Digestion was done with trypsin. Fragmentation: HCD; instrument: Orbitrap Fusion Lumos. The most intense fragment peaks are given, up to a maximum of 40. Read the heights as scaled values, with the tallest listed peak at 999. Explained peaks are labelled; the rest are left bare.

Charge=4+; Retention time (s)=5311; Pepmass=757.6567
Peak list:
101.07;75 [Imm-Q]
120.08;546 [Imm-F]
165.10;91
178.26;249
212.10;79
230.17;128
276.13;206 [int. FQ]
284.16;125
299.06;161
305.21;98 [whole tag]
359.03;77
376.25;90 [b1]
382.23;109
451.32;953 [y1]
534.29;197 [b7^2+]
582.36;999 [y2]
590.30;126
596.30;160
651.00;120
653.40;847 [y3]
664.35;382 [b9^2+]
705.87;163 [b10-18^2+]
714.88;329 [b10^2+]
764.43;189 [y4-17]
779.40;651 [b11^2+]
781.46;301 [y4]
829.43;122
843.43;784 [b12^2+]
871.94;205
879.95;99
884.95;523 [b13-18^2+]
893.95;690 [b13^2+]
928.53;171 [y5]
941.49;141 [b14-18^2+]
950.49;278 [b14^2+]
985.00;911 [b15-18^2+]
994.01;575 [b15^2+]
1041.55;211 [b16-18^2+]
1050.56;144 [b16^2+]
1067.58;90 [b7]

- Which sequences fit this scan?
  (tmtpro)-AVTGYRDPYTEQTISLFQAMK(tmtpro)
How sure: very high, 99%

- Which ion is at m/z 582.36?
  m/z 582.36 = y2; the last 2 residues (MK), charge 1+.

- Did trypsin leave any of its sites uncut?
  It contains 1, located after R6.